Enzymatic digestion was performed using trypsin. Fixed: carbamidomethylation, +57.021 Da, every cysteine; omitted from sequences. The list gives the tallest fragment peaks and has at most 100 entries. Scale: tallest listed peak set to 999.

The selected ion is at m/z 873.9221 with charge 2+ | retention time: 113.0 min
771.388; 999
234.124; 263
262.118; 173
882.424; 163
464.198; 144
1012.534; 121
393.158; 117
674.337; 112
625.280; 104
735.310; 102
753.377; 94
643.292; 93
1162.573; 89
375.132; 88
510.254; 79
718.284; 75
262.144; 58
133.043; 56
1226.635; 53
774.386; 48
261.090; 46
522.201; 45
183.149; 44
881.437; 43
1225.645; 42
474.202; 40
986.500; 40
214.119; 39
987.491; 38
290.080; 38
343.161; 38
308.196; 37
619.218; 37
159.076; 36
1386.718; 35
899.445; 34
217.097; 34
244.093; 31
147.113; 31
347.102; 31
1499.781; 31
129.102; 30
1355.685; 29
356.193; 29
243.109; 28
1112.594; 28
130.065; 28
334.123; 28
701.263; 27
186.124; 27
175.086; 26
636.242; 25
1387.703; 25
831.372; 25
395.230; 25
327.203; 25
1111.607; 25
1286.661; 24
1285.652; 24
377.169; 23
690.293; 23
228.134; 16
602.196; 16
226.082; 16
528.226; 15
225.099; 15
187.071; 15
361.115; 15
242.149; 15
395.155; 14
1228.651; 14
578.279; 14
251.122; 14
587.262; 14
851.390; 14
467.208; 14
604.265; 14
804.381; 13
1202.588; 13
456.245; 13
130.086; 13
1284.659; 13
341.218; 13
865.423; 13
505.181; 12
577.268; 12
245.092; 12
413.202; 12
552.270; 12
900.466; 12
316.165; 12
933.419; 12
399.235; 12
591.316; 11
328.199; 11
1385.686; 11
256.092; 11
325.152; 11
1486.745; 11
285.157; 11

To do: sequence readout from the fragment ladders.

For the precursor at m/z 873.9221 in charge state 2+, the neutral mass is 1745.830 Da.

y ladder, starting at 19.018 for water plus a proton, read from the C-terminus:
y1 147.113: +128.095 = K
y2 262.144: +115.031 = D
y3 377.169: +115.025 = D
y4 464.198: +87.029 = S
y6 674.337: +210.139 = a gap consistent with L/I + P
y7 771.388: +97.051 = P
y8 899.445: +128.057 = Q
y9 1012.534: +113.089 = L/I
y10 1111.607: +99.073 = V
y11 1225.645: +114.038 = N
Spacing between the final y ion and MH+: 521.19 = an open gap

b series, N-terminal end first, starting from the mass of a proton (1.007):
b2 262.118: +261.111 = a gap consistent with F + N
b3 393.158: +131.040 = M
b4 522.201: +129.043 = E
b5 636.242: +114.041 = N
b6 735.310: +99.068 = V

Reading, N- to C-terminus: {261.111}MENVLQP{210.139}SDDK (unresolved stretches are given as masses). I and L are not distinguished.

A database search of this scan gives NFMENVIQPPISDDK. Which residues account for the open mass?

- NF: calculated 261.111, observed 261.111
- PI: calculated 210.137, observed 210.139
The peptide's calculated mass is 1745.829 Da.

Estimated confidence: very strong
Fragment assignments: 129.102 y1-H2O | 130.086 y1-NH3 | 147.113 y1 | 186.124 internal NV-CO | 214.119 internal NV | 226.082 internal EN-H2O | 234.124 a2 | 242.149 internal IQ | 244.093 internal EN | 245.092 b2-NH3 | 261.090 internal ME | 262.118 b2 | 262.144 y2 | 308.196 internal PPI | 325.152 internal ENV-H2O | 327.203 internal NVI | 341.218 internal VIQ | 343.161 internal ENV | 375.132 internal MEN | 377.169 y3 | 393.158 b3 | 395.230 internal PPIS | 413.202 internal PISD | 456.245 internal ENVI | 464.198 y4 | 474.202 internal MENV | 505.181 b4-NH3 | 510.254 internal PPISD | 522.201 b4 | 528.226 internal PISDD | 619.218 b5-NH3 | 625.280 internal PPISDD | 636.242 b5 | 674.337 y6 | 718.284 b6-NH3 | 735.310 b6 | 753.377 y7-H2O | 771.388 y7 | 831.372 b7-NH3 | 865.423 precursor-NH3(2+) | 881.437 y8-H2O | 882.424 y8-NH3 | 899.445 y8 | 1012.534 y9 | 1111.607 y10 | 1225.645 y11